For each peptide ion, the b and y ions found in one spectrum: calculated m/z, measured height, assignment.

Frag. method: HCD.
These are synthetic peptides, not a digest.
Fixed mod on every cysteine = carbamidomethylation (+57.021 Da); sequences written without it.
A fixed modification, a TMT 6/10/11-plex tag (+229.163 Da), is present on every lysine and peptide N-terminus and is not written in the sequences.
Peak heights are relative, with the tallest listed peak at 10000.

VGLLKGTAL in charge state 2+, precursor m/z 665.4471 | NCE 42
	132.102 / 300 (y1)
	203.139 / 500 (y2)
	329.239 / 9102 (b1)
	386.260 / 8501 (b2)
	485.347 / 3301 (b5(2+))
	499.344 / 10000 (b3)
	513.857 / 2300 (b6(2+))
	564.381 / 4099 (b7(2+))
	599.900 / 1801 (b8(2+))
	612.428 / 5098 (b4)
	718.466 / 3999 (y5)
	831.550 / 2400 (y6)
	944.634 / 800 (y7)
	1001.656 / 3999 (y8)
	1127.755 / 200 (b7)

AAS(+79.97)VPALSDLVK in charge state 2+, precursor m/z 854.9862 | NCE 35
	301.207 / 5000 (b1)
	372.244 / 4800 (b2)
	376.276 / 10000 (y1)
	475.344 / 2500 (y2)
	536.334 / 200 (y8(2+))
	539.243 / 300 (b3)
	588.428 / 6499 (y3)
	703.455 / 1100 (y4)
	790.487 / 2400 (y5)
	903.571 / 1000 (y6)
	919.485 / 200 (b7)
	974.608 / 500 (y7)
	1071.661 / 7798 (y8)
	1121.544 / 300 (b9)
	1170.729 / 1000 (y9)
	1333.697 / 200 (b11)

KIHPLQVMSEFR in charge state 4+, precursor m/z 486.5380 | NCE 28
	175.119 / 200 (y1)
	279.862 / 400 (b3(3+))
	312.213 / 500 (b4(3+))
	322.187 / 1100 (y2)
	335.155 / 300 (y5(2+))
	349.908 / 1100 (b5(3+))
	350.760 / 400 (b2(2+))
	392.594 / 5801 (b6(3+))
	419.289 / 10000 (b3(2+))
	425.616 / 1400 (b7(3+))
	448.718 / 200 (y7(2+))
	451.230 / 400 (y3)
	467.816 / 500 (b4(2+))
	469.297 / 100 (b8(3+))
	524.358 / 3701 (b5(2+))
	538.262 / 2600 (y4)
	553.787 / 700 (y9(2+))
	588.387 / 2800 (b6(2+))
	637.921 / 1200 (b7(2+))
	669.302 / 2400 (y5)
	768.371 / 1700 (y6)
	896.429 / 1400 (y7)

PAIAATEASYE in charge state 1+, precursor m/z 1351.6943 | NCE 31
	511.344 / 6001 (b3)
	582.381 / 9702 (b4)
	653.418 / 7598 (b5)
	754.466 / 5400 (b6)
	883.509 / 10000 (b7)
	954.546 / 7598 (b8)
	1041.578 / 5498 (b9)
	1204.641 / 1000 (b10)

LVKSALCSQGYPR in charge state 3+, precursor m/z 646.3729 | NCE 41
	175.119 / 5640 (y1)
	272.172 / 5771 (y2)
	343.254 / 10000 (b1)
	400.294 / 1923 (b3(2+))
	435.235 / 1025 (y3)
	442.323 / 4231 (b2)
	443.810 / 4102 (b4(2+))
	479.328 / 8716 (b5(2+))
	492.257 / 3206 (y4)
	535.871 / 7051 (b6(2+))
	615.886 / 5386 (b7(2+))
	620.315 / 1794 (y5)
	659.402 / 3845 (b8(2+))
	707.347 / 3206 (y6)
	723.431 / 4102 (b9(2+))
	748.398 / 2820 (y11(2+))
	751.942 / 5640 (b10(2+))
	797.932 / 3589 (y12(2+))
	833.474 / 641 (b11(2+))
	867.378 / 4487 (y7)
	882.000 / 1410 (b12(2+))
	886.613 / 641 (b4)
	957.650 / 897 (b5)
	980.462 / 3333 (y8)
	1051.499 / 2949 (y9)
	1070.734 / 385 (b6)
	1138.531 / 5898 (y10)
	1317.797 / 513 (b8)
	1495.789 / 385 (y11)

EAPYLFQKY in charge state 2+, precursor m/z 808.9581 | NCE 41
	359.213 / 10000 (b1)
	430.250 / 5601 (b2)
	527.303 / 1500 (b3)
	539.339 / 2800 (y2)
	667.398 / 2000 (y3)
	690.366 / 4299 (b4)
	718.421 / 200 (b8(2+))
	803.450 / 2700 (b5)
	814.466 / 2400 (y4)
	927.550 / 1500 (y5)
	950.518 / 1100 (b6)
	1078.577 / 700 (b7)
	1090.613 / 600 (y6)
	1187.666 / 1500 (y7)
	1258.703 / 500 (y8)

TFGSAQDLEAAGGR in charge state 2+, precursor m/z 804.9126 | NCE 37
	175.119 / 3438 (y1)
	232.140 / 729 (y2)
	289.162 / 1354 (y3)
	331.218 / 6040 (b1)
	360.199 / 1666 (y4)
	431.236 / 6562 (y5)
	478.286 / 2188 (b2)
	535.308 / 1979 (b3)
	560.279 / 1042 (y6)
	622.340 / 2917 (b4)
	673.363 / 10000 (y7)
	693.377 / 2291 (b5)
	788.390 / 1042 (y8)
	821.435 / 1459 (b6)
	916.448 / 625 (y9)
	936.462 / 6353 (b7)
	987.485 / 833 (y10)
	1049.547 / 833 (b8)
	1074.517 / 729 (y11)
	1131.539 / 1562 (y12)
	1178.589 / 1146 (b9)
	1249.626 / 417 (b10)
	1278.607 / 1771 (y13)
	1320.663 / 208 (b11)
	1377.685 / 104 (b12)
	1434.706 / 625 (b13)

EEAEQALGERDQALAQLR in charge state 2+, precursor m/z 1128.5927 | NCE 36
	175.119 / 6201 (y1)
	288.203 / 800 (y2)
	359.213 / 2000 (b1)
	416.262 / 500 (y3)
	487.299 / 1100 (y4)
	488.255 / 2200 (b2)
	535.807 / 400 (y9(2+))
	559.292 / 1700 (b3)
	600.383 / 500 (y5)
	671.420 / 1400 (y6)
	688.335 / 3000 (b4)
	720.900 / 600 (y13(2+))
	729.357 / 1200 (b11(2+))
	784.929 / 3101 (y14(2+))
	799.478 / 10000 (y7)
	816.394 / 2700 (b5)
	849.450 / 400 (y15(2+))
	884.969 / 4900 (y16(2+))
	887.431 / 2800 (b6)
	914.505 / 2100 (y8)
	920.966 / 1400 (b15(2+))
	949.490 / 3501 (y17(2+))
	984.995 / 3301 (b16(2+))
	1000.515 / 2500 (b7)
	1041.537 / 2900 (b17(2+))
	1057.536 / 900 (b8)
	1070.607 / 1400 (y9)
	1186.579 / 1801 (b9)
	1342.680 / 700 (b10)
	1457.707 / 4600 (b11)

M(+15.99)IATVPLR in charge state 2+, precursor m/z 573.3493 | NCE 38
	175.119 / 10000 (y1)
	377.206 / 909 (b1)
	385.256 / 1818 (y3)
	484.324 / 1818 (y4)
	585.372 / 909 (y5)
	656.409 / 2727 (y6)
	662.374 / 1818 (b4)
	761.443 / 909 (b5)
	769.493 / 2727 (y7)